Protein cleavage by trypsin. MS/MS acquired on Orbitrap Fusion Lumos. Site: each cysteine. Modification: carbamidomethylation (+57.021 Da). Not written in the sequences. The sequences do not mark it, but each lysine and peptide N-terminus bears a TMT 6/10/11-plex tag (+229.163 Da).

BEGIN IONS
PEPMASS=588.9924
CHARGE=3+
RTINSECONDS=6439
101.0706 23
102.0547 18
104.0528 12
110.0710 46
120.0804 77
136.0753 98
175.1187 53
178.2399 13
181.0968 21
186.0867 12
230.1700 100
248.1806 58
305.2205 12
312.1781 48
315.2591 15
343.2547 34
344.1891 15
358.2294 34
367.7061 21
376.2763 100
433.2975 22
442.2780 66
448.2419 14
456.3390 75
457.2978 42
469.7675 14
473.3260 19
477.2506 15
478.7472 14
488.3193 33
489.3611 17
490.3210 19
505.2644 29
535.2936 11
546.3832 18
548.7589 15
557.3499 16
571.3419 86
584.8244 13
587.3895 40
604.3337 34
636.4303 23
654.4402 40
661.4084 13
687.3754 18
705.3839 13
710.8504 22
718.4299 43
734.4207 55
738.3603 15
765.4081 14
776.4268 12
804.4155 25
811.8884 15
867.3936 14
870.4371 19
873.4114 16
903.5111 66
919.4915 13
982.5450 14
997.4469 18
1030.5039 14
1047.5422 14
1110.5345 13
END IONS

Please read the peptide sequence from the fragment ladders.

With m/z 588.9924 and charge 3+, the precursor has a neutral mass of 1763.955 Da.

Stepping through the y ions from the C-terminus, beginning from water plus a proton (19.018):
y1 175.1187: +156.1009 = R
y 488.3193: +313.2006 = a gap (residues unknown)
y 587.3895: +99.0702 = V
y 718.4299: +131.0404 = M
y 903.5111: +185.0812 = a gap (could be A + N, or G + Q, in either order)
The last y ion falls 861.45 short of MH+, which corresponds to a gap (residues unknown)

b series | from N-terminus | start H+ (1.007):
b1 358.2294: +357.2221 = Q with the terminal +229.16
b2 457.2978: +99.0684 = V
b3 571.3419: +114.0441 = N
b 919.4915: +348.1496 = a gap (residues unknown)
b 1047.5422: +128.0507 = Q

b 571.3419 plus y 903.5111 differs from the neutral mass plus two protons by 291.12 = a gap (could be Q + Y, in either order)
b 919.4915 plus y 903.5111 differs from the neutral mass plus two protons by 57.03 = G

Result: QVN<gap 291.12>GQMV<gap 313.2006>R, incomplete where a mass is shown.

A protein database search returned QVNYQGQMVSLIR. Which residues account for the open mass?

291.12 = YQ (calculated 291.122)
313.2006 = SLI (calculated 313.200)
Total: 1763.956 Da calculated, 1763.955 Da from the precursor.

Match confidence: 99%
Peak labels:
- y1, 175.1187
- y4, 488.3193
- y5, 587.3895
- y6, 718.4299
- y8, 903.5111
- b1, 358.2294
- b2, 457.2978
- b3, 571.3419
- b6, 919.4915
- b7, 1047.5422
- immonium Q, 101.0706
- immonium M, 104.0528
- immonium Y, 136.0753
- whole tag, 230.1700